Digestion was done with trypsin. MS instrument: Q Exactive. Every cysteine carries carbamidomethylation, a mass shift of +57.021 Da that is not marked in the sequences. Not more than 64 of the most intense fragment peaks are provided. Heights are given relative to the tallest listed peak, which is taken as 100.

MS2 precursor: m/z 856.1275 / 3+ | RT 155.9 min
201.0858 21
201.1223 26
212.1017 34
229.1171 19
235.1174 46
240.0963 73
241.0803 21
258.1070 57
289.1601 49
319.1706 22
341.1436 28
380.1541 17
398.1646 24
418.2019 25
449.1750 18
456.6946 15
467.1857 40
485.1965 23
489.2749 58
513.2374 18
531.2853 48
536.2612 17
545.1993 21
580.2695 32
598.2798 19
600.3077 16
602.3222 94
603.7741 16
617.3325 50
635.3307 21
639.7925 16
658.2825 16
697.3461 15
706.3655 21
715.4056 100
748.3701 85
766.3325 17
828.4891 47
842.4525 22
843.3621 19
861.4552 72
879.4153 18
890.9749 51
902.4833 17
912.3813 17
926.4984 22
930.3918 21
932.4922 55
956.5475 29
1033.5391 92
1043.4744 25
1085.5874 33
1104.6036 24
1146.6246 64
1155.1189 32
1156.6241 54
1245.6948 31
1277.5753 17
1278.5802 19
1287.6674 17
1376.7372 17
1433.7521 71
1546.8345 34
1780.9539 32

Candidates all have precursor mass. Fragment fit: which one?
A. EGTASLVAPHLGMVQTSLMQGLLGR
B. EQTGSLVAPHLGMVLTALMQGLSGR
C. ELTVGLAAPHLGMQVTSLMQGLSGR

Answer: B

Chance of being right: 0.90
Identified fragments: [(201.1223, "internal-SL"), (235.1174, "internal-PH"), (240.0963, "b2-H2O"), (241.0803, "b2-NH3"), (258.1070, "b2"), (319.1706, "y3"), (341.1436, "b3-H2O"), (398.1646, "b4-H2O"), (485.1965, "b5-H2O"), (489.2749, "y5"), (536.2612, "internal-PHLGM"), (598.2798, "b6-H2O"), (600.3077, "y6-NH3"), (617.3325, "y6"), (635.3307, "internal-PHLGMV"), (697.3461, "b7-H2O"), (748.3701, "y7"), (842.4525, "y16++"), (861.4552, "y8"), (890.9749, "y17++"), (926.4984, "y18++"), (932.4922, "y9"), (1033.5391, "y10"), (1104.6036, "y22++"), (1146.6246, "y11"), (1155.1189, "y23++"), (1245.6948, "y12"), (1376.7372, "y13"), (1433.7521, "y14"), (1546.8345, "y15"), (1780.9539, "y17")]